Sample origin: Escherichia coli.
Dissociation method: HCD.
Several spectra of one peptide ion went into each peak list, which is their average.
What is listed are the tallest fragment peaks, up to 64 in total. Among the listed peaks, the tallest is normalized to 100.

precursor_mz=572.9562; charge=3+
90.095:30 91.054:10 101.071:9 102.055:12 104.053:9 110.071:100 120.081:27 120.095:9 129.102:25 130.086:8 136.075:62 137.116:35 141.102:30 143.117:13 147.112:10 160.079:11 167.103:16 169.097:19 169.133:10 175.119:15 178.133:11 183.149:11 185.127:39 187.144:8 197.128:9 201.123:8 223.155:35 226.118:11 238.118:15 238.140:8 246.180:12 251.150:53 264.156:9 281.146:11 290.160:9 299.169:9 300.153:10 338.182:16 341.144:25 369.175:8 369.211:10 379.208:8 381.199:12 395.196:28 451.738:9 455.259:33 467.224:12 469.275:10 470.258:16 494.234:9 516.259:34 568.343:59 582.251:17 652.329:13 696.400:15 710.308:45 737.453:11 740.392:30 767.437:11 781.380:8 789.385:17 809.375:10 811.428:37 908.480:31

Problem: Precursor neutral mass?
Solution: The value is 1715.847 Da, the product of (m/z − 1.00728) and 3.

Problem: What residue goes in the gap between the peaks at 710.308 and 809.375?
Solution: The interval measures 99.067 and matches valine (V), residue mass 99.068.

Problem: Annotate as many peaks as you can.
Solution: 185.127: y1 +R[Label:13C(6)15N(4)]; 299.169: y3 +GG; 455.259: y5 +GV; 568.343: y6 +I; 740.392: y8 +GD; 811.428: y9 +A; 908.480: y10 +P; 251.150: b2 +HL; 379.208: b4 +GA; 494.234: b5 +D; 710.308: b7 +TD; 809.375: b8 +V; 290.160: b3-H2O; 223.155: a2; 781.380: a8; 141.102: int(PA-CO); 169.097: int(PA); 169.133: int(VP-CO); 197.128: int(VP); 226.118: int(PAG); 341.144: int(PAGD); 110.071: Imm-H

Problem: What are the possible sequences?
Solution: HLGADTDVPAGDIGVGGR[Label:13C(6)15N(4)]
Confidence: confident

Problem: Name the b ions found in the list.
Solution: b2, b4, b5, b7 and b8.

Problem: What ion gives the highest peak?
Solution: The signal at m/z 110.071 is annotated Imm-H: the immonium ion of histidine.

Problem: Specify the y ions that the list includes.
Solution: y1, y3, y5, y6, y8, y9 and y10.